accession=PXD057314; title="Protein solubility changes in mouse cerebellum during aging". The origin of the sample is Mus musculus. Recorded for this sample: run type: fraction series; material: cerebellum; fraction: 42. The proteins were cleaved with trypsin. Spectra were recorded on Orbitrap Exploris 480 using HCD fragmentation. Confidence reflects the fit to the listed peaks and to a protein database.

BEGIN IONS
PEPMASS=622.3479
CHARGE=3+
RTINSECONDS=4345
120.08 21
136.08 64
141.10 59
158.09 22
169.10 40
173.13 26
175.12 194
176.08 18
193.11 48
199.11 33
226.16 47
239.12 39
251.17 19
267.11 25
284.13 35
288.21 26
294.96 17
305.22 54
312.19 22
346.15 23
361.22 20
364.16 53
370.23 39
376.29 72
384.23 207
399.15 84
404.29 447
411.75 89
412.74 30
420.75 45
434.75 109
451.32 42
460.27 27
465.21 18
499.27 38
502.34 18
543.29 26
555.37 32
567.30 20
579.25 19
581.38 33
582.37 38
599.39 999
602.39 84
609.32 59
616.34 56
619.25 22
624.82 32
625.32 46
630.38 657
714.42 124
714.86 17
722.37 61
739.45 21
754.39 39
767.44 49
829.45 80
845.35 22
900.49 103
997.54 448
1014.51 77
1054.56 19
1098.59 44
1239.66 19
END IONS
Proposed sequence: (tmtpro)-VPEHTPADDPTLLR
Chance of being right: 99%
Also possible: none
Modified residues: a TMTpro tag on the N-terminus; Precursor error: +10.9 ppm; Intensity explained: 84%; Source protein: Translation initiation factor eIF2B subunit delta (Eif2b4, Q61749); Protein's organism: Mus musculus; Observed mass: 1864.022 Da
Assigned peaks: internal PA-CO at 141.10, y(1)-NH3 at 158.09, internal PA at 169.10, y(1) at 175.12, internal TP at 199.11, internal HT at 239.12, internal EH at 267.11, internal PAD at 284.13, y(2) at 288.21, intact tag at 305.22, internal PTL at 312.19, internal PEH-H2O at 346.15, internal PEH at 364.16, a(1) at 376.29, b(4)++ at 384.23, internal PADD at 399.15, b(1) at 404.29, b(5)++ at 434.75, internal PEHT at 465.21, y(9)++ at 499.27, y(4) at 502.34, b(8)-H2O++ at 567.30, y(5)-H2O at 581.38, y(5)-NH3 at 582.37, y(5) at 599.39, a(3) at 602.39, y(11)-H2O++ at 609.32, precursor-H2O+++ at 616.34, b(9)-H2O++ at 624.82, b(9)-H2O++ isotope at 625.32, b(3) at 630.38, y(6) at 714.42, y(13)-H2O++ at 722.37, a(4) at 739.45, b(4) at 767.44, y(7) at 829.45, y(8) at 900.49, y(9) at 997.54, y(10) at 1098.59